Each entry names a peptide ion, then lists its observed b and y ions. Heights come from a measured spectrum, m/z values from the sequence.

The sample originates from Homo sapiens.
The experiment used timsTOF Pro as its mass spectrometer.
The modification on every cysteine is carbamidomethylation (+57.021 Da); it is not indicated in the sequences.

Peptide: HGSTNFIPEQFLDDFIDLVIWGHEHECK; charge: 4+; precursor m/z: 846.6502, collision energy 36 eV
497.210|0.21 = b5;
629.796|0.82 = b11 2+;
644.279|0.56 = b6;
647.803|0.24 = y10 2+;
757.363|1.00 = b7;
818.401|0.37 = y13 2+;
896.368|0.10 = y7;
983.458|0.36 = b9;
1082.447|0.18 = y8;
1111.517|0.19 = b10;
1137.038|0.40 = y18 2+;
1294.600|0.22 = y10;
1314.115|0.51 = y21 2+;
1407.684|0.22 = y11

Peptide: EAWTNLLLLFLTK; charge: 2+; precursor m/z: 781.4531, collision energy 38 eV
248.160|0.58 = y2;
621.397|0.96 = y5;
715.341|0.86 = b6;
734.481|0.36 = y6;
828.425|1.00 = b7;
847.565|0.21 = y7;
941.509|0.76 = b8;
960.649|0.51 = y8;
1074.692|0.40 = y9;
1175.740|0.38 = y10

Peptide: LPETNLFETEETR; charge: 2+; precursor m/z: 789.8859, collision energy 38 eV
211.144|0.42 = b2;
276.167|0.30 = y2;
340.187|0.36 = b3;
405.209|0.43 = y3;
441.234|0.54 = b4;
534.252|0.39 = y4;
555.277|0.58 = b5;
635.299|0.58 = y5;
668.361|0.36 = b6;
764.342|1.00 = y6;
815.430|0.24 = b7;
911.411|0.39 = y7;
944.472|0.31 = b8;
1024.495|0.54 = y8;
1138.537|0.26 = y9;
1174.563|0.26 = b10;
1239.585|0.42 = y10;
1303.605|0.11 = b11;
1368.628|0.28 = y11;
1465.681|0.42 = y12

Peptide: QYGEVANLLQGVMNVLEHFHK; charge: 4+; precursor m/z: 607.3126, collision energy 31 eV
431.240|0.48 = y3;
478.193|0.75 = b4;
512.272|0.52 = y8 2+;
568.299|0.52 = y4;
577.262|0.31 = b5;
577.792|0.62 = y9 2+;
627.327|0.52 = y10 2+;
648.299|0.60 = b6;
655.837|1.00 = y11 2+;
697.342|0.34 = y5;
762.342|0.70 = b7;
810.426|0.61 = y6;
875.426|0.67 = b8;
909.494|0.36 = y7;
1023.537|0.21 = y8;
1154.578|0.46 = y9

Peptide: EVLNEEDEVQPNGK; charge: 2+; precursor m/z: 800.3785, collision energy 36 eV
318.177|0.64 = y3;
415.230|1.00 = y4;
543.289|0.86 = y5;
585.288|0.26 = b5;
642.357|0.40 = y6;
771.400|0.39 = y7;
886.427|0.35 = y8;
1015.469|0.53 = y9;
1057.468|0.22 = b9;
1144.512|0.39 = y10;
1185.527|0.31 = b10;
1258.555|0.45 = y11;
1371.639|0.29 = y12

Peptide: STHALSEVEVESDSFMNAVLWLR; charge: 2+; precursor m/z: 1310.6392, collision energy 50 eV
474.282|0.88 = y3;
510.267|0.83 = b5;
587.366|1.00 = y4;
686.435|0.44 = y5;
757.472|0.49 = y6;
825.410|0.52 = b8;
871.515|0.60 = y7;
954.453|0.33 = b9;
1002.555|0.33 = y8;
1053.521|0.37 = b10

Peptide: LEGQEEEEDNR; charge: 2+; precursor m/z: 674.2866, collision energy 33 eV
289.162|0.46 = y2;
404.189|0.65 = y3;
533.231|0.54 = y4;
662.274|0.71 = y5;
791.317|0.54 = y6;
920.359|1.00 = y7;
944.384|0.76 = b8;
1048.418|0.71 = y8;
1105.439|0.49 = y9;
1234.482|0.16 = y10

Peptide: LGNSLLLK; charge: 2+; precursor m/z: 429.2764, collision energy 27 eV
260.197|0.35 = y2;
285.156|0.32 = b3;
372.188|0.56 = b4;
373.281|0.56 = y3;
485.272|0.30 = b5;
486.365|0.27 = y4;
573.397|0.53 = y5;
598.356|0.40 = b6;
687.440|0.37 = y6;
744.461|1.00 = y7

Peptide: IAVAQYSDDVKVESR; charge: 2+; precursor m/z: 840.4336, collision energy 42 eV
355.234|0.88 = b4;
391.194|1.00 = y3;
483.293|0.57 = b5;
490.262|0.94 = y4;
646.356|0.62 = b6;
717.425|0.62 = y6;
832.452|0.55 = y7;
1034.511|0.58 = y9;
1062.510|0.19 = b10;
1325.633|0.08 = y11

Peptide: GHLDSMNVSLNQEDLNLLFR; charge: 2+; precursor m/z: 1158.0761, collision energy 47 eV
423.199|0.23 = b4;
510.231|0.95 = b5;
548.355|0.37 = y4;
641.271|0.61 = b6;
662.398|1.00 = y5;
755.314|0.99 = b7;
775.482|0.20 = y6;
854.383|0.09 = b8;
1054.499|0.66 = b10;
1147.611|0.20 = y9;
1261.654|0.99 = y10;
1461.770|0.57 = y12;
1674.881|0.71 = y14

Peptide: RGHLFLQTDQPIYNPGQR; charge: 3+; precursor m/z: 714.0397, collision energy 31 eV
351.189|0.32 = b3;
426.746|0.52 = b7 2+;
457.252|0.65 = y4;
464.273|1.00 = b4;
472.751|0.49 = y8 2+;
534.783|0.52 = b9 2+;
571.295|0.22 = y5;
598.812|0.60 = b10 2+;
611.341|0.69 = b5;
647.339|0.31 = b11 2+;
703.881|0.34 = b12 2+;
708.847|0.51 = y12 2+;
724.425|0.55 = b6;
734.358|0.76 = y6;
842.434|0.35 = b14 2+;
847.442|0.26 = y7;
852.484|0.22 = b7;
890.960|0.24 = b15 2+;
944.495|0.70 = y8;
953.532|0.37 = b8;
1068.558|0.28 = b9;
1072.553|0.23 = y9;
1187.580|0.34 = y10;
1196.617|0.28 = b10;
1288.628|0.22 = y11